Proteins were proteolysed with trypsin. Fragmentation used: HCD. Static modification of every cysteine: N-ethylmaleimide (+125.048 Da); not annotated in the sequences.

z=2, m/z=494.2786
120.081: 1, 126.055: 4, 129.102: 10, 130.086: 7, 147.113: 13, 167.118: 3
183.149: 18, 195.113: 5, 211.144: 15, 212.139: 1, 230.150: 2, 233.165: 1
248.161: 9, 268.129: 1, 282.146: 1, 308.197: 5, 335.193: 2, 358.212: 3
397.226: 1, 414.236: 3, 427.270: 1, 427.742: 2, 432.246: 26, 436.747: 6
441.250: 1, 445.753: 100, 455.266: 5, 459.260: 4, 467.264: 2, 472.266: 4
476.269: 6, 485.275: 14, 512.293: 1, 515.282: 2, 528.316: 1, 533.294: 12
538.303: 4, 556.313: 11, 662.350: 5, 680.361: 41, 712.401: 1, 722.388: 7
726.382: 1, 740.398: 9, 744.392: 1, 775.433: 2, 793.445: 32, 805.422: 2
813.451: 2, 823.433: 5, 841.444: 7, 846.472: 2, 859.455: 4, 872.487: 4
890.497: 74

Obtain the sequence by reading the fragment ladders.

The precursor has m/z 494.2786 and charge 2+, which gives a neutral mass of 986.543 Da.

y series, C-terminal end first, starting from the mass of water plus a proton (19.018):
y1 147.113: +128.095 = K
y2 248.161: +101.048 = T
y3 335.193: +87.032 = S
y4 432.246: +97.053 = P
y5 533.294: +101.048 = T
y6 680.361: +147.067 = F
y7 793.445: +113.084 = L/I
y8 890.497: +97.052 = P
Remaining mass between the last y ion and MH+: 97.05 = P

The b series is read from the N-terminus and starts from a proton (1.007):
b2 195.113: +194.106 = a mass that would fit P + P
b3 308.197: +113.084 = L/I
b4 455.266: +147.069 = F
b5 556.313: +101.047 = T
b7 740.398: +184.085 = perhaps P + S (order unknown)
b8 841.444: +101.046 = T
MH+ - H2O - last b ion: 128.10 = K

This spectrum was matched to PPLFTPSTK, which has a computed mass of 986.544 Da. Caveat: nothing in these steps tells L from I.

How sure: 99%
Fragment annotation:
120.08	imm(F)
129.10	y(1)-H2O
130.09	y(1)-NH3
147.11	y(1)
167.12	a(2)
183.15	int. PL-CO
195.11	b(2)
211.14	int. PL
230.15	y(2)-H2O
248.16	y(2)
308.20	b(3)
335.19	y(3)
358.21	int. PLF
397.23	y(7)²⁺
414.24	y(4)-H2O
427.27	a(4)
432.25	y(4)
436.75	y(8)-H2O²⁺
445.75	y(8)²⁺
455.27	b(4)
459.26	int. PLFT
485.28	p-H2O²⁺
515.28	y(5)-H2O
528.32	a(5)
533.29	y(5)
538.30	b(5)-H2O
556.31	b(5)
662.35	y(6)-H2O
680.36	y(6)
712.40	a(7)
722.39	b(7)-H2O
740.40	b(7)
775.43	y(7)-H2O
793.45	y(7)
813.45	a(8)
823.43	b(8)-H2O
841.44	b(8)
872.49	y(8)-H2O
890.50	y(8)